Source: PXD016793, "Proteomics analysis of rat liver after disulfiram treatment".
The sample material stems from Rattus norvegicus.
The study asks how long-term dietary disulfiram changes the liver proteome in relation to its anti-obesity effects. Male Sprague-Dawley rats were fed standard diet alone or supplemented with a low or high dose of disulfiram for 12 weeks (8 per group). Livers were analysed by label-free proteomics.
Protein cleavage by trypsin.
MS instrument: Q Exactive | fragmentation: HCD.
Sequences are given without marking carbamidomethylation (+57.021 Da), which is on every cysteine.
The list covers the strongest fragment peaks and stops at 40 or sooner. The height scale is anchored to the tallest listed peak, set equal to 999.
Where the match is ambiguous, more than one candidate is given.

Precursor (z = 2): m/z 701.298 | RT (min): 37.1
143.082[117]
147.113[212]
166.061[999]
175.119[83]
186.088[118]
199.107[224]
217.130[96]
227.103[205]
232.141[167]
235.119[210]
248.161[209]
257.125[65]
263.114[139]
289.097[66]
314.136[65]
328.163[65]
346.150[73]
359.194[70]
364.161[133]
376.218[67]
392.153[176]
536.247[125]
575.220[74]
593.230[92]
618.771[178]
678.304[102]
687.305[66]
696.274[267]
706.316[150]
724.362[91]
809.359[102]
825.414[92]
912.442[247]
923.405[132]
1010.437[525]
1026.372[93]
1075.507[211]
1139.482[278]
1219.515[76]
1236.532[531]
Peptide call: [Formyl]-HPESNLCCQTK
Certainty: good
Competing matches: none
Modified residues: formylation on the N-terminus; Monoisotopic mass: 1400.5813 Da; Matched intensity: 77%; Order not fixed by the main ion series: none
Identified fragments: 147.113: y1 +K, 248.161: y2 +T, 376.218: y3 +Q, 536.247: y4 +C, 696.274: y5 +C, 809.359: y6 +L, 923.405: y7 +N, 1010.437: y8 +S, 1139.482: y9 +E, 1236.532: y10 +P, 618.771: y10^2, 166.061: b1 +[Formyl]-H, 263.114: b2 +P, 392.153: b3 +E, 593.230: b5 +SN, 706.316: b6 +L, 1026.372: b8 +CC, 359.194: y3-NH3, 1219.515: y10-NH3, 575.220: b5-H2O, 235.119: a2, 364.161: a3, 199.107: internal PE-CO, 227.103: internal PE, 289.097: internal CQ, 314.136: internal PES